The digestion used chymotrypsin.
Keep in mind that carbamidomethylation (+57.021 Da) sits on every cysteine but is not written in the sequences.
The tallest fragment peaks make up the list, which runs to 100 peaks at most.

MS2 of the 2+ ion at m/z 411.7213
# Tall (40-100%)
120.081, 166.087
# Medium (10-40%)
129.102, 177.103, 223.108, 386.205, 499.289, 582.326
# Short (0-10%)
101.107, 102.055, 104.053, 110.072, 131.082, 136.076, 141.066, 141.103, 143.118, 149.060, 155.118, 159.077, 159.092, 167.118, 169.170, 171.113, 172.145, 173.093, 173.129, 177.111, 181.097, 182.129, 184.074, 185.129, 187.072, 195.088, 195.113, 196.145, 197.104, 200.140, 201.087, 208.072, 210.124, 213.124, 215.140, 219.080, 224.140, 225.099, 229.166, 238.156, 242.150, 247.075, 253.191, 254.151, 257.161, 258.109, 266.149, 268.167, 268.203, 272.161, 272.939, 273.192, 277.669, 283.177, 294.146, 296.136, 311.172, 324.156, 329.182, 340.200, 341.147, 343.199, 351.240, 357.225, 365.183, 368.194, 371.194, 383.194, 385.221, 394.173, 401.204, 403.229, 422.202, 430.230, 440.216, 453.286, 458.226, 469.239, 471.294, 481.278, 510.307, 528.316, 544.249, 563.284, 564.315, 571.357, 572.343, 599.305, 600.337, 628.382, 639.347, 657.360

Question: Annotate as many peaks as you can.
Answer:
mz,ion
166.09,y1
223.11,y2
324.16,y3
200.14,b2
329.18,b3
386.21,b4
499.29,b5
600.34,b6
657.36,b7
182.13,b2-H2O
311.17,b3-H2O
368.19,b4-H2O
481.28,b5-H2O
582.33,b6-H2O
639.35,b7-H2O
101.11,a1
172.15,a2
471.29,a5
572.34,a6
131.08,internal-TG-CO
141.07,internal-TG-H2O
143.12,internal-GL-CO
159.08,internal-TG
171.11,internal-GL
173.09,internal-AE-CO
187.07,internal-EG
201.09,internal-AE
215.14,internal-LT
254.15,internal-GLT-H2O
258.11,internal-AEG
272.16,internal-GLT
371.19,internal-AEGL
401.20,internal-EGLT
102.06,immonium E
120.08,immonium F

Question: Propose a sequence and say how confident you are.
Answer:
1. KAEGLTGF | 99%